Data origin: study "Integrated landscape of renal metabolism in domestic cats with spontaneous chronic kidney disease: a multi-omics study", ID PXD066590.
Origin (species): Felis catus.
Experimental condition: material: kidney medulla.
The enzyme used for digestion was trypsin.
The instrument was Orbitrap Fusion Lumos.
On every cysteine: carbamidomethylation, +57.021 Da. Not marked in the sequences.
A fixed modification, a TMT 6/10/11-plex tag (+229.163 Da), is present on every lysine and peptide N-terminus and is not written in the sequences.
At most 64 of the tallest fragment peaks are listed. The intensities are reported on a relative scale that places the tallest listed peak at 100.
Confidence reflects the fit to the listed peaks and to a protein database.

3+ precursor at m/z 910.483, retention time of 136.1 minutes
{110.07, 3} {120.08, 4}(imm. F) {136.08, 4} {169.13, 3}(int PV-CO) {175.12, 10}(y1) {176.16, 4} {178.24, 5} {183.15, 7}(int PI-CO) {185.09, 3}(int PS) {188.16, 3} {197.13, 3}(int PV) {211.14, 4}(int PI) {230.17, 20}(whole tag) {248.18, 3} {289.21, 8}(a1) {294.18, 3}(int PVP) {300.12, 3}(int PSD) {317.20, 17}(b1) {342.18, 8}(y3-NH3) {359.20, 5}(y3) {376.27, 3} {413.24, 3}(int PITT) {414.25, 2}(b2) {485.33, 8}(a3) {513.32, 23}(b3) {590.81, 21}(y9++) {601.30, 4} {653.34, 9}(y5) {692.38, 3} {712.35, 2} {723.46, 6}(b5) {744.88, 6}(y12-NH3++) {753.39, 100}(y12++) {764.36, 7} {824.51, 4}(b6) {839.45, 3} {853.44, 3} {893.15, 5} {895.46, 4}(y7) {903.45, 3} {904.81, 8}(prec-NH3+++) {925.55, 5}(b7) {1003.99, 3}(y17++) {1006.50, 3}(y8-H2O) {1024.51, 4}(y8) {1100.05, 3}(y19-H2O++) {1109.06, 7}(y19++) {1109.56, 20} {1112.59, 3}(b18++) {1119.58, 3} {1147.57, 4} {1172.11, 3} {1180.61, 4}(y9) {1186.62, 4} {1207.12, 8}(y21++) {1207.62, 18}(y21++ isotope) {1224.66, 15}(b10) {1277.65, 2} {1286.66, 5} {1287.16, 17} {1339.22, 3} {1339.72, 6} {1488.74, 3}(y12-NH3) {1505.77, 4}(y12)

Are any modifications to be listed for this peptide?
No, nothing to report.

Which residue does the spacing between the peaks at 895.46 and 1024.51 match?
The step is 129.05; glutamate (E) has residue mass 129.04 and matches it.

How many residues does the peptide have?
22 amino acid residues.

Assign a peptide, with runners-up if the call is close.
SPVPITTPSDPIDREIEFFPSR
Probability: 99%

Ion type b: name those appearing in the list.
b1, b2, b3, b5, b6, b7, b10 and b18.

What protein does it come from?
acetyl-CoA carboxylase (ACACB, A0ABI8AE72), residues 2017 to 2038.